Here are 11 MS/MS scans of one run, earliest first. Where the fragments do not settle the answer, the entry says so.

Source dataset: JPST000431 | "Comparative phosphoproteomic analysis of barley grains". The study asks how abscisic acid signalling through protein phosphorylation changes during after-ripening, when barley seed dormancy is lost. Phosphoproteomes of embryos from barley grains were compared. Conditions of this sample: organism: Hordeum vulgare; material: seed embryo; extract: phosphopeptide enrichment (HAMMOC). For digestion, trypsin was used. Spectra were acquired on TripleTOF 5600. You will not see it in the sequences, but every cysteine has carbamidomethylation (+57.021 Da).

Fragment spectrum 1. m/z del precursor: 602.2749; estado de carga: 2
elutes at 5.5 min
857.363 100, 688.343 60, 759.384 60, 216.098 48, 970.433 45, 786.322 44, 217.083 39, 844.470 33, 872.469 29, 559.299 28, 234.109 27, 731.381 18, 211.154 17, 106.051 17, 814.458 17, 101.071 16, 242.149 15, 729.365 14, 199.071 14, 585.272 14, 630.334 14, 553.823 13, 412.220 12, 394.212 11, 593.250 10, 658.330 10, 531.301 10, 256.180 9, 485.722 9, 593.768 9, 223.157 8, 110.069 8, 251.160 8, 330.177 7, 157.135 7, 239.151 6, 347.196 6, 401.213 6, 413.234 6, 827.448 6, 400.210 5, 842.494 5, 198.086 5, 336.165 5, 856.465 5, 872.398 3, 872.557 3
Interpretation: RVSS[Phospho]FEALQS
Confidence: tentative
Runners-up: RVS[Phospho]SFEALQS (tentative)
Matched peaks for the leading candidate: 857.36 (b7), 688.34 (b6-H3PO4), 759.38 (b7-H3PO4), 216.10 (y2-H2O), 970.43 (b8), 786.32 (b6), 217.08 (y2-NH3), 872.47 (b8-H3PO4), 559.30 (b5-H3PO4), 234.11 (y2), 106.05 (y1), 101.07 (Imm-Q), 256.18 (b2), 485.72 (b8++), 593.77 (precursor-NH3++), 239.15 (b2-NH3), 347.20 (y3), 401.21 (y4-NH3)

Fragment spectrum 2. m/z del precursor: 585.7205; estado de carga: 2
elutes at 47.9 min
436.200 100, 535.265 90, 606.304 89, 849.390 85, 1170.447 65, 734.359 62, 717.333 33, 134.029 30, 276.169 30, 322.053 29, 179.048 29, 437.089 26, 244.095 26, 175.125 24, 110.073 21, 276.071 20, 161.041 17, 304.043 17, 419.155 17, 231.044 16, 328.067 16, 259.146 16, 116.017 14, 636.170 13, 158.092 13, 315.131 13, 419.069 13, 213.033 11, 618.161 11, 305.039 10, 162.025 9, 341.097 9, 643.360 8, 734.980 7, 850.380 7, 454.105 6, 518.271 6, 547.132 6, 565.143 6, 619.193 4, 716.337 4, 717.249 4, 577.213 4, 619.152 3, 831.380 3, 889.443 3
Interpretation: none found

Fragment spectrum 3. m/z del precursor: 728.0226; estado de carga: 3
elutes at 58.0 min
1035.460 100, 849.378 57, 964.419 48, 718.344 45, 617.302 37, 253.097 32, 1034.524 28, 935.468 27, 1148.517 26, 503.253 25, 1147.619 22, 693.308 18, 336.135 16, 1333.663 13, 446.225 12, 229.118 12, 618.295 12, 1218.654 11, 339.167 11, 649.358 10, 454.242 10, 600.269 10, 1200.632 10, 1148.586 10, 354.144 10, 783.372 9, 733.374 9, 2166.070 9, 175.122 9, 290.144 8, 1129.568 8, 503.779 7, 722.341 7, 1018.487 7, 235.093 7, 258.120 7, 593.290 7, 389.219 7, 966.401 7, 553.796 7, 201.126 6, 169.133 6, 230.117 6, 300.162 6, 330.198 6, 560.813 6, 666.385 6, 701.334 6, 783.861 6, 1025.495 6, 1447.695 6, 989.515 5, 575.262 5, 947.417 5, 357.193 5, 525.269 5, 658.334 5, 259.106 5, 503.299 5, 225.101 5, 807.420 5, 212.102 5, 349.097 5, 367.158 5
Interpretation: DHTKPVQQ[Deamidated]VLADMTNGGVDR
Confidence: tentative
Runners-up: DHTKPVQ[Deamidated]QVLADMTNGGVDR (speculative)
Matched peaks for the leading candidate: 1035.46 (y10), 849.38 (y8), 964.42 (y9), 718.34 (y7), 617.30 (y6), 253.10 (b2), 1034.52 (b9), 935.47 (b8), 1148.52 (y11), 503.25 (y5), 1147.62 (b10), 336.14 (b3-H2O), 1333.66 (b12), 229.12 (Q[Deamidated]V internal), 1218.65 (b11), 600.27 (y6-NH3), 1200.63 (b11-H2O), 354.14 (b3), 783.37 (b14++), 175.12 (y1), 290.14 (y2), 722.34 (precursor-NH3+++), 389.22 (y3), 201.13 (Q[Deamidated]V-CO internal), 666.39 (PVQQ[Deamidated]VL internal), 701.33 (y7-NH3), 1025.50 (y19-NH3++), 1447.70 (b13-NH3), 658.33 (b12-H2O++), 225.10 (a2)

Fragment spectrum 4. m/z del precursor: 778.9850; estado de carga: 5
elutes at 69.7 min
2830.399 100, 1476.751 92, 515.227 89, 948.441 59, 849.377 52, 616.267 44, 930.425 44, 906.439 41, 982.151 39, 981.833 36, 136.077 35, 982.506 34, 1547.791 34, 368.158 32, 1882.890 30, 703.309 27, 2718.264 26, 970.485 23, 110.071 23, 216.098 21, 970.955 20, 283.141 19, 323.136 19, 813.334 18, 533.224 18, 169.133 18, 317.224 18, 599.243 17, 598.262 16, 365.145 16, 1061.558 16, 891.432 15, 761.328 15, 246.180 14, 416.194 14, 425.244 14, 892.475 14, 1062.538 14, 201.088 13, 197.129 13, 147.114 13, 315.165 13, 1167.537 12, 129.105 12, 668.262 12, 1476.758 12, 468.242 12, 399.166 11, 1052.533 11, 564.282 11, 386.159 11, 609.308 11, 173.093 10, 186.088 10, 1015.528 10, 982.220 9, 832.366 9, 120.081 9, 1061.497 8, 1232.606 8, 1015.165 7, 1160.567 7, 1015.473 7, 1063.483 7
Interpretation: EAANFTSQVIIMNHPGQIGNGYAPVLDCHTSHIAVK selected as M+1
Confidence: good
Formula: C170H265N49O52S2
Share of listed intensity explained: 40%
Matched peaks: 515.23 (b5-H2O), 948.44 (b9), 849.38 (b8), 616.27 (b6-H2O), 930.43 (b9-H2O), 136.08 (Imm-Y), 1547.79 (y14), 368.16 (b4-H2O), 703.31 (b7-H2O), 110.07 (Imm-H), 283.14 (PGQ internal), 317.22 (y3), 246.18 (y2), 201.09 (b2), 147.11 (y1), 315.17 (SQV internal), 1167.54 (y10), 1476.76 (y13), 1052.53 (y9), 173.09 (a2), 120.08 (Imm-F)

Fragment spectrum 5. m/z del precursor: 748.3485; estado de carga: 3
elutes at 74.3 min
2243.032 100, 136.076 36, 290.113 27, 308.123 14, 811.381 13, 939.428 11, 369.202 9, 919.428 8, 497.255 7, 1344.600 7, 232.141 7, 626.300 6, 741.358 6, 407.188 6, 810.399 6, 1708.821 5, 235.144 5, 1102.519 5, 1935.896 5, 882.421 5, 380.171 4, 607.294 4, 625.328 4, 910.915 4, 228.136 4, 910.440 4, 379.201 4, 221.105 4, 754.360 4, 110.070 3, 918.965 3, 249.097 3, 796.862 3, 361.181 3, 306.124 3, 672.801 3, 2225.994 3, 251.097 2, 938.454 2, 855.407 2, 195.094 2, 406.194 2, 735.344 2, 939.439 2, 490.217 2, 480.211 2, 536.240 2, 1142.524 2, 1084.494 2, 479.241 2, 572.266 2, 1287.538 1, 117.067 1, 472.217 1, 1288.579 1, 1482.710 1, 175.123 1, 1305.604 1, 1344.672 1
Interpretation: GSYVQVQHGGQYGAGQQ[Deamidated]QHGR
Confidence: fair
Runners-up: GSYVQVQHGGQYGAGQ[Deamidated]QQHGR (speculative)
Matched peaks for the leading candidate: 2243.03 (precursor), 136.08 (Imm-Y), 290.11 (b3-H2O), 308.12 (b3), 811.38 (y7), 939.43 (b9-NH3), 369.20 (y3), 497.26 (y4), 1344.60 (y13), 232.14 (y2), 626.30 (y5), 407.19 (b4), 1708.82 (y16), 1102.52 (y10), 1935.90 (y18), 882.42 (y8), 228.14 (VQ internal), 379.20 (a4), 754.36 (y6), 110.07 (Imm-H), 796.86 (y15-NH3++), 672.80 (y13++), 938.45 (b9-H2O), 406.19 (y7++), 939.44 (y9), 1084.49 (y20-H2O++), 117.07 (a2)

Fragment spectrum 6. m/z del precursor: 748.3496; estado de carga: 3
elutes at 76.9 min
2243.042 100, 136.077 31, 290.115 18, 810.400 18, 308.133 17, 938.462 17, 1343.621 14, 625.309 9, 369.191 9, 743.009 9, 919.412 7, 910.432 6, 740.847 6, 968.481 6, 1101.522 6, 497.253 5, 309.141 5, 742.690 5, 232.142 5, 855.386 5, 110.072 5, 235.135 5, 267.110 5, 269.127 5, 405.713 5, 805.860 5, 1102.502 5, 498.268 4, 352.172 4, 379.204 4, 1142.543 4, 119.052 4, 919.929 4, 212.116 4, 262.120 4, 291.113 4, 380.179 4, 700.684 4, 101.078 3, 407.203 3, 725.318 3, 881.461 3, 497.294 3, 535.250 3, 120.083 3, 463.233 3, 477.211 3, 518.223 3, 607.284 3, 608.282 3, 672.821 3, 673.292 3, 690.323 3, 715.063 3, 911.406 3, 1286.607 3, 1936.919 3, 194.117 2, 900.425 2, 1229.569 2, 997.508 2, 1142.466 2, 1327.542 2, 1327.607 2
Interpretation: GSYVQVQ[Deamidated]HGGQYGAGQQQHGR
Confidence: good
Runners-up: GSYVQ[Deamidated]VQHGGQYGAGQQQHGR (speculative)
Formula: C94H139N33O32
Share of listed intensity explained: 61%
Matched peaks for the leading candidate: 2243.04 (precursor), 136.08 (Imm-Y), 290.12 (b3-H2O), 810.40 (y7), 938.46 (y9), 1343.62 (y13), 625.31 (y5), 910.43 (y17-NH3++), 740.85 (y14++), 968.48 (y18++), 1101.52 (y10), 497.25 (y4), 232.14 (y2), 110.07 (Imm-H), 352.17 (y3-NH3), 1142.54 (b11), 535.25 (b5), 518.22 (b5-NH3), 608.28 (y5-NH3), 673.29 (b13-NH3++), 1286.61 (y12), 900.43 (b8), 1229.57 (y11)

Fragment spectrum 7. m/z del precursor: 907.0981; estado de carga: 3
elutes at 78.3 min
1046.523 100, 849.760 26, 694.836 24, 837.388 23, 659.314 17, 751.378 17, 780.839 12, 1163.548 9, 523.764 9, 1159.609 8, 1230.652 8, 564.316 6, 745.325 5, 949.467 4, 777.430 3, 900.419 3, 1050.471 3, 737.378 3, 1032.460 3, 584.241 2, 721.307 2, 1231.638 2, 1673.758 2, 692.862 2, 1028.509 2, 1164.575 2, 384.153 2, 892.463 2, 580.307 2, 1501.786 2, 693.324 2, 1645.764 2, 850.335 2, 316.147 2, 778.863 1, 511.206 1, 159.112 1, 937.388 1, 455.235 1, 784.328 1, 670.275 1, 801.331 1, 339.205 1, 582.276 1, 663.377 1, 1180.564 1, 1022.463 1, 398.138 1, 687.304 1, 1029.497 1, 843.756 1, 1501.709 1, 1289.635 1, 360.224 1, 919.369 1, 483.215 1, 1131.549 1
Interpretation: RGEVAYQLELPASFGNM[Oxidation]HDVFHVS
Confidence: tentative
Matched peaks: 1046.52 (b9), 837.39 (y15++), 659.31 (b6-NH3), 780.84 (y14++), 523.76 (b9++), 1159.61 (b10), 1673.76 (y15), 1028.51 (b9-H2O), 580.31 (b10++), 1180.56 (b21-H2O++), 1022.46 (y18++), 1029.50 (b9-NH3)

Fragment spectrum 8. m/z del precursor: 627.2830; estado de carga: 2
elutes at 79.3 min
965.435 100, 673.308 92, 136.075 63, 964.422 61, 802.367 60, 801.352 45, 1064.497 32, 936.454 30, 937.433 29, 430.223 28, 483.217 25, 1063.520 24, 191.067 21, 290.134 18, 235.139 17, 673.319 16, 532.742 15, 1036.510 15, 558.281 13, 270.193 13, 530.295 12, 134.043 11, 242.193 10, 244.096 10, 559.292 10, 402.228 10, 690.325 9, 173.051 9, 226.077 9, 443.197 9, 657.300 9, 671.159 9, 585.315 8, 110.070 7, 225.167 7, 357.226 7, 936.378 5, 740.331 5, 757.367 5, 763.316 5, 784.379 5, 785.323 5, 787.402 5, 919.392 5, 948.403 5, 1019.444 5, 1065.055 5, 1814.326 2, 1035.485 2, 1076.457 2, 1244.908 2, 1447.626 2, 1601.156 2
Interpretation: RICQDQYVGD
Confidence: firm
Formula: C51H80N16O19S
Share of listed intensity explained: 41%
Matched peaks: 673.31 (b5), 136.08 (Imm-Y), 964.42 (b7), 801.35 (b6), 430.22 (b3), 191.07 (y2), 290.13 (y3), 558.28 (b4), 270.19 (b2), 134.04 (y1), 242.19 (a2), 402.23 (a3)

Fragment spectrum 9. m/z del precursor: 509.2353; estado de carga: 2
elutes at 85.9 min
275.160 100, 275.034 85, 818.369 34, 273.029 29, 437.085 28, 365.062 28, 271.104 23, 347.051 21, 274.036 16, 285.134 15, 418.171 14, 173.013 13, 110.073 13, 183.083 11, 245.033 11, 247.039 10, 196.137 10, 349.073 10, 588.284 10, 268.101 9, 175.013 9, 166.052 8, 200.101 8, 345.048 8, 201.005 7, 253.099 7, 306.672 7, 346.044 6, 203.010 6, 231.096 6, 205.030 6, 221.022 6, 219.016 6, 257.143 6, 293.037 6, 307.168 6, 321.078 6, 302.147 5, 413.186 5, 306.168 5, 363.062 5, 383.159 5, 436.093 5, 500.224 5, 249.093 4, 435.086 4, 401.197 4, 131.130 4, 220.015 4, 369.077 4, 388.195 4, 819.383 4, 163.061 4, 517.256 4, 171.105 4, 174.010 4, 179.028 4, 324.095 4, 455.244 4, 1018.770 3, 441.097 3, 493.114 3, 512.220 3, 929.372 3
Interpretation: AQTEAVFHD
Confidence: good
Formula: C44H64N12O16
Share of listed intensity explained: 15%
Matched peaks: 818.37 (y7), 271.10 (y2), 418.17 (y3), 110.07 (Imm-H), 588.28 (y5), 200.10 (b2), 500.22 (precursor-H2O++)

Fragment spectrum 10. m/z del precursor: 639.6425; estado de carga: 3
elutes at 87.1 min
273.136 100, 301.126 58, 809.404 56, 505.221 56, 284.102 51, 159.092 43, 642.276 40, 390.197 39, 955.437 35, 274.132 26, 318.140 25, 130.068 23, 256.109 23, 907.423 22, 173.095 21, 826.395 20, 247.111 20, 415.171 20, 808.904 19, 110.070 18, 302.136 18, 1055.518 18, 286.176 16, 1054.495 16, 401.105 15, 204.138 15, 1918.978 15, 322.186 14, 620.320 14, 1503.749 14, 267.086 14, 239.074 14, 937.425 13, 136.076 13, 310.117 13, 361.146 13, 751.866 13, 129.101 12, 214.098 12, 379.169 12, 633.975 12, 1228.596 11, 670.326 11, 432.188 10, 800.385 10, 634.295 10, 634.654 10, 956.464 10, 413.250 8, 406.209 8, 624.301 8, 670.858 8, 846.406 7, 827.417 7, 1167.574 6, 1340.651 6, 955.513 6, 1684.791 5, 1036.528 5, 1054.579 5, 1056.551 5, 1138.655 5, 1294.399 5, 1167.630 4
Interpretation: NWNYTALVEAIHN[Deamidated]GEGK
Confidence: firm
Formula: C85H125N23O28
Share of listed intensity explained: 54%
Matched peaks: 273.14 (a2), 301.13 (b2), 505.22 (y5), 284.10 (b2-NH3), 159.09 (Imm-W), 642.28 (y6), 390.20 (y4), 955.44 (y9), 826.40 (y8), 415.17 (b3), 808.90 (y15++), 110.07 (Imm-H), 1054.50 (y10), 204.14 (y2), 322.19 (AIH internal), 937.43 (y9-H2O), 136.08 (Imm-Y), 751.87 (y14++), 129.10 (y1-H2O), 633.98 (precursor-NH3+++), 670.33 (y13++), 800.39 (y15-NH3++), 1167.57 (y11)

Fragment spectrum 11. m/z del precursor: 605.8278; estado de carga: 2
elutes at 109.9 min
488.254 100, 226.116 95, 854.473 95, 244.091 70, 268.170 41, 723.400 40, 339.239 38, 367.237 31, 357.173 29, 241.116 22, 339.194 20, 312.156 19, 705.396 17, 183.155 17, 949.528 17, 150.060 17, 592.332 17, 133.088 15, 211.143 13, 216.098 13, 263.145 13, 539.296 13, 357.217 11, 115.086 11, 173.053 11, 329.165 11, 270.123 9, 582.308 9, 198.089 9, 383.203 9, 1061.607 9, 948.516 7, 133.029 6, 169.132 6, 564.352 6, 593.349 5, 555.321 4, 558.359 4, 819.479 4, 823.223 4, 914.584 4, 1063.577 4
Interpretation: GDALPLGVPQIM
Confidence: firm
Formula: C54H91N13O16S
Share of listed intensity explained: 59%
Matched peaks: 488.25 (y4), 226.12 (PQ internal), 854.47 (y8), 244.09 (b3), 723.40 (b8), 357.17 (b4), 705.40 (b8-H2O), 150.06 (y1), 211.14 (LP internal), 216.10 (a3), 263.15 (y2), 173.05 (b2), 1061.61 (b11), 948.52 (b10)